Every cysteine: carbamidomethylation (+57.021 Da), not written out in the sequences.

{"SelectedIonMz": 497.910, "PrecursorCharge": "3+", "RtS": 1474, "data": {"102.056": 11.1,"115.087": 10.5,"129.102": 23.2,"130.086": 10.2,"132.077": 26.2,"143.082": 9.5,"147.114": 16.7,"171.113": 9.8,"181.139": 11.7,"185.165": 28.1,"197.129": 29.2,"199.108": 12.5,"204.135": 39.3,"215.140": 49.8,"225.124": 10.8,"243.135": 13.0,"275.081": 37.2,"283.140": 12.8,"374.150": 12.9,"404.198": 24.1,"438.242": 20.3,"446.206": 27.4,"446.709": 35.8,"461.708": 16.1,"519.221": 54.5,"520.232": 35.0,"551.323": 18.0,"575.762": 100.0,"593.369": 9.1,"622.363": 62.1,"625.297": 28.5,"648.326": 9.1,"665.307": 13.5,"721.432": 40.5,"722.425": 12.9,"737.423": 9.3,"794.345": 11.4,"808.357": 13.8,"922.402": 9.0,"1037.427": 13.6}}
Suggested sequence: ELVLDNCKSNDGK (secure)
Mods: only the fixed ones | Formula: C60H102N18O24S | Share of listed intensity explained: 52% | Source protein: Acidic leucine-rich nuclear phosphoprotein 32 family member B (ANP32B, Q92688) | Residues: 21-33 | Measured neutral mass: 1490.708 Da
Matched peaks: y1 at 147.114, y2 at 204.135, y5 at 520.232, y6 at 648.326, y7 at 808.357, y8 at 922.402, y8++ at 461.708, y9 at 1037.427, y9++ at 519.221, y10++ at 575.762, y11++ at 625.297, b2 at 243.135, y1-H2O at 129.102, y1-NH3 at 130.086, b2-H2O at 225.124, a1 at 102.056, a2 at 215.140, int(NC) at 275.081

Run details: Sample from Homo sapiens. The sample: extract: whole proteome; method: triplex SILAC (light/medium/heavy), basic reversed-phase fractionation, Q Exactive; silac mix: light DMSO, medium lenalidomide 1 uM, heavy lenalidomide 10 uM; fraction: 10. The proteins were cleaved with trypsin. Fragment ions were generated by HCD.